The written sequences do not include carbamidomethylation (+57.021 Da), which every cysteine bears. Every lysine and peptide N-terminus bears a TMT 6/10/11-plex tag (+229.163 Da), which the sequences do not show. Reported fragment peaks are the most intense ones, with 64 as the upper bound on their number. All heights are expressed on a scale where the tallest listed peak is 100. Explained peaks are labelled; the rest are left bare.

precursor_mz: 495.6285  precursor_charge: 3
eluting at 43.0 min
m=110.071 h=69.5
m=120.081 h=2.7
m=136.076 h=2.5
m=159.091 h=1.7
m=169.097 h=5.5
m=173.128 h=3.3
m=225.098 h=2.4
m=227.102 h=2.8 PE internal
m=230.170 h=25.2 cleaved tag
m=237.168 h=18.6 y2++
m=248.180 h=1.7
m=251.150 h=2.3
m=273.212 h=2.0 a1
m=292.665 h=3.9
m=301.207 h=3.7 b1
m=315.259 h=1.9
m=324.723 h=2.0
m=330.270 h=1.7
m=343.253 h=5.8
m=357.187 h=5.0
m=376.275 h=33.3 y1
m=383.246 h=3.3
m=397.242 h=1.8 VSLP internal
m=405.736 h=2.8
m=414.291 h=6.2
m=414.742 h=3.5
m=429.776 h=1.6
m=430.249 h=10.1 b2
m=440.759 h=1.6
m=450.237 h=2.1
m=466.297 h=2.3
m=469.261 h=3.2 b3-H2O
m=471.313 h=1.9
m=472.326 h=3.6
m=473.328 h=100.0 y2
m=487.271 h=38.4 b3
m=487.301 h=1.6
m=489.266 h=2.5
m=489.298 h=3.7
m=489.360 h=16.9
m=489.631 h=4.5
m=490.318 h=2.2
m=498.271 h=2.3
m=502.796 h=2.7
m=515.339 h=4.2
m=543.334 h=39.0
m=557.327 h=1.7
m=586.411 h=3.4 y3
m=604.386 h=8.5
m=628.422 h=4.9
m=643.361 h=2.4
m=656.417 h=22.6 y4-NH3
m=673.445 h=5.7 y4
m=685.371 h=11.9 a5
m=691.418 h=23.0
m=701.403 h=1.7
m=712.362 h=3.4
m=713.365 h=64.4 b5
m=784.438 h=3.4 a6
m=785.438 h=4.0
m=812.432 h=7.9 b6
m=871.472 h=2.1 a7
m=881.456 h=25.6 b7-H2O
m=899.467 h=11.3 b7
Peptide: AEGPEVSLPK
Match probability: 99%
Theoretical neutral mass: 1483.8652 Da
Cleavages seen: 8 of 9
Measured neutral mass: 1483.864 Da
Residues whose order the peaks leave open: P4-E5

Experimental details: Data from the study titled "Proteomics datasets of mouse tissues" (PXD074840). Sample from Mus musculus. The sample: strain: C57BL/6N; sex: male and female mixed in TMT set. Digestion enzyme: trypsin. Fragmentation by HCD; spectra measured on Orbitrap Exploris 240.